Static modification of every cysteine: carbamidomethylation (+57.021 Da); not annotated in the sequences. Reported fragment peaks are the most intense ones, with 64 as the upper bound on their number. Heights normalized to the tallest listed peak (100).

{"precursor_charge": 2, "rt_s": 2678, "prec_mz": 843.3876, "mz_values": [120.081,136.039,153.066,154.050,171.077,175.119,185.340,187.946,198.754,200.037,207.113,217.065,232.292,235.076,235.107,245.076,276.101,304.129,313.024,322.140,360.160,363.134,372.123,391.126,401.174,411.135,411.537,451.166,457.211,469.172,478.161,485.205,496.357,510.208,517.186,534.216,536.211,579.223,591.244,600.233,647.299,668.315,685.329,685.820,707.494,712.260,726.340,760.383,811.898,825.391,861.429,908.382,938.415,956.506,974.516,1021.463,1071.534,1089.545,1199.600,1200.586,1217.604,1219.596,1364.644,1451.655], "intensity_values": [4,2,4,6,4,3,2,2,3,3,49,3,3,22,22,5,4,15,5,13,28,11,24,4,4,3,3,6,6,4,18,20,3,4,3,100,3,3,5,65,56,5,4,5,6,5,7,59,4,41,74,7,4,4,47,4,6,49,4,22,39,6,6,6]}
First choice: SFSM(+15.99)QDLTLIRDED
Est. probability: 0.99
Not ruled out: none found
Theoretical neutral mass: 1684.7614 Da | Cleavages seen: 9 of 13 | From protein: Receptor expression-enhancing protein 2 (REEP2, Q9BRK0) | Protein positions: 148-161 | Protein's organism: Homo sapiens | Order not fixed by the main ion series: S1-F2, R11-D14
Fragment assignments:
120.081 immonium F
207.113 a2
217.065 internal SM(+15.99)-H2O
235.076 internal SM(+15.99)
235.107 b2
245.076 y2-H2O
276.101 internal M(+15.99)Q
304.129 b3-H2O
322.140 b3
363.134 internal SM(+15.99)Q
391.126 internal M(+15.99)QD
451.166 b4-H2O
469.172 b4
478.161 internal SM(+15.99)QD
517.186 y4-NH3
534.216 y4
579.223 b5-H2O
647.299 y5
712.260 b6
726.340 y12++
760.383 y6
861.429 y7
908.382 b8-H2O
956.506 y8-H2O
974.516 y8
1021.463 b9-H2O
1071.534 y9-H2O
1089.545 y9
1199.600 y10-H2O
1200.586 y10-NH3
1217.604 y10
1364.644 y11
1451.655 y12

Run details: The sample under study is from Homo sapiens. These are HCD spectra.